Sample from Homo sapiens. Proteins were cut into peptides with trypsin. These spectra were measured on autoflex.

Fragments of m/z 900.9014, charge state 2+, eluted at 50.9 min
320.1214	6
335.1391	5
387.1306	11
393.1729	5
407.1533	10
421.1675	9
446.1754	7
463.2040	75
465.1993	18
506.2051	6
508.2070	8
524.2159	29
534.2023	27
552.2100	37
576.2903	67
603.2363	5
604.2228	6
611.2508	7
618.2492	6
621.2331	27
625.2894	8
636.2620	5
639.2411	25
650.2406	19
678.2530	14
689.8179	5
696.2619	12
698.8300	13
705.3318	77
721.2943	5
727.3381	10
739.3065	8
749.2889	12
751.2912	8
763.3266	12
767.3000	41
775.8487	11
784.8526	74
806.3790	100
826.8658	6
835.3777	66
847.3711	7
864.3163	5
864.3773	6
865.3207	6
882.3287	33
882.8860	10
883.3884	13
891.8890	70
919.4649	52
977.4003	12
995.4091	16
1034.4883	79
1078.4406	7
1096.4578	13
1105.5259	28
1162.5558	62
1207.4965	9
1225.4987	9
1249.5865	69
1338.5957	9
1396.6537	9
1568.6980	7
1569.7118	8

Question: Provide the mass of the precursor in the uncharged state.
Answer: 1799.788 Da, where the mass equals 2 times (m/z − 1.00728).

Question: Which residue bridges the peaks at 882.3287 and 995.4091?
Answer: The gap amounts to 113.0804; the matching residue is leucine or isoleucine (L/I) at residue mass 113.0841.

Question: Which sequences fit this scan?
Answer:
1) MTN[+0.9840]GFSGADLTEIC[+57.0215]QR, probability 98%

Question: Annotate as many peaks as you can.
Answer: 463.2040 is y3 +C[+57.0215]QR | 576.2903 is y4 +I | 705.3318 is y5 +E | 806.3790 is y6 +T | 919.4649 is y7 +L | 1034.4883 is y8 +D | 1105.5259 is y9 +A | 1162.5558 is y10 +G | 1249.5865 is y11 +S | 625.2894 is y11(2+) | 1396.6537 is y12 +F | 698.8300 is y12(2+) | 727.3381 is y13(2+) +G | 1568.6980 is y14 +N[+0.9840] | 784.8526 is y14(2+) | 835.3777 is y15(2+) +T | 552.2100 is b5 | 639.2411 is b6 +S | 696.2619 is b7 +G | 767.3000 is b8 +A | 882.3287 is b9 +D | 995.4091 is b10 +L | 1096.4578 is b11 +T | 1225.4987 is b12 +E | 1338.5957 is b13 +I | 446.1754 is y3-NH3 | 689.8179 is y12-H2O(2+) | 775.8487 is y14-H2O(2+) | 826.8658 is y15-NH3(2+) | 387.1306 is b4-H2O | 534.2023 is b5-H2O | 621.2331 is b6-H2O | 678.2530 is b7-H2O | 749.2889 is b8-H2O | 864.3163 is b9-H2O | 977.4003 is b10-H2O | 1078.4406 is b11-H2O | 1207.4965 is b12-H2O | 524.2159 is a5 | 611.2508 is a6 | 739.3065 is a8 | 891.8890 is parent-H2O(2+) | 320.1214 is internal N[+0.9840]GF | 407.1533 is internal N[+0.9840]GFS | 421.1675 is internal TN[+0.9840]GF | 1569.7118 is y14 isotope